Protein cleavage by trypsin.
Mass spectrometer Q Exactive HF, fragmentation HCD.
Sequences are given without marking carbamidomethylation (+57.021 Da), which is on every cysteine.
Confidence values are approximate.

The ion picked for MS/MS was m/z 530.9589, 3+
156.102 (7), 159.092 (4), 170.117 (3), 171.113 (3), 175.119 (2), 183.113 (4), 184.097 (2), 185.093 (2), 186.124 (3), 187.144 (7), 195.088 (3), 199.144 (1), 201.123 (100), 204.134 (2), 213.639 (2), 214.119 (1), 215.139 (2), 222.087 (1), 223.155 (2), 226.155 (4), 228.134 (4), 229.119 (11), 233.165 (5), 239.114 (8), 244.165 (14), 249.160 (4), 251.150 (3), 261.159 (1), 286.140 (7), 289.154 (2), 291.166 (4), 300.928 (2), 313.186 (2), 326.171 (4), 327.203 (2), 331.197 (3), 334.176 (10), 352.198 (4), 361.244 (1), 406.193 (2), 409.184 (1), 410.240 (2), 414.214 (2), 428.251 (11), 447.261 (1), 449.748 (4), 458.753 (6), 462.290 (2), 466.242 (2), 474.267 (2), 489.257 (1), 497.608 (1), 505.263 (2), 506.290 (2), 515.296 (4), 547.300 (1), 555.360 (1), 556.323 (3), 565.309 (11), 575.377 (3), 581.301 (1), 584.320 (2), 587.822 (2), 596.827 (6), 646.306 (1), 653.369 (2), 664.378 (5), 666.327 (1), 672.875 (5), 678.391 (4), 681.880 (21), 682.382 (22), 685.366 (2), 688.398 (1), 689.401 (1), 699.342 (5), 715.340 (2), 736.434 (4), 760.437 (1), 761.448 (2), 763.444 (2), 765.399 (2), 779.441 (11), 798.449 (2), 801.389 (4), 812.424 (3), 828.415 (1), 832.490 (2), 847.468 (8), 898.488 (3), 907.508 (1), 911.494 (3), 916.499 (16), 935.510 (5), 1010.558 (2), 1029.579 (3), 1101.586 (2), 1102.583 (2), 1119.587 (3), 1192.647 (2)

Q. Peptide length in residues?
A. 14 amino acid residues.

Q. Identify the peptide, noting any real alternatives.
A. DIGIYIHTLHPSPK, probability 99%

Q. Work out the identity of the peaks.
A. {"IG internal": 171.11, "PS internal": 185.09, "TL-CO internal": 187.14, "a2": 201.12, "TL internal": 215.14, "IH-CO internal": 223.16, "y2-H2O": 226.16, "b2": 229.12, "HT internal": 239.11, "y2": 244.17, "IH internal": 251.15, "b3": 286.14, "y3-H2O": 313.19, "y3": 331.20, "GIY internal": 334.18, "IHT internal": 352.20, "y4-H2O": 410.24, "YIH internal": 414.21, "y4": 428.25, "IGIY internal": 447.26, "y8-H2O²⁺": 449.75, "y8²⁺": 458.75, "HTLH internal": 489.26, "y9-H2O²⁺": 506.29, "y9²⁺": 515.30, "y5-H2O": 547.30, "y5": 565.31, "y10-H2O²⁺": 587.82, "y10²⁺": 596.83, "y11²⁺": 653.37, "y12-H2O²⁺": 672.88, "y6": 678.39, "y12²⁺": 681.88, "y12²⁺ iso1": 682.38, "y7": 779.44, "b7": 812.42, "y8-H2O": 898.49, "y8": 916.50, "y9": 1029.58, "y10": 1192.65}

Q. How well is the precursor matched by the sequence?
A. Theory gives m/z 530.9595; the error is then -1.1 ppm.

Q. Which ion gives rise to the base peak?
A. The signal at m/z 201.123 is annotated a2: the first 2 residues (DI), charge 1+, minus CO.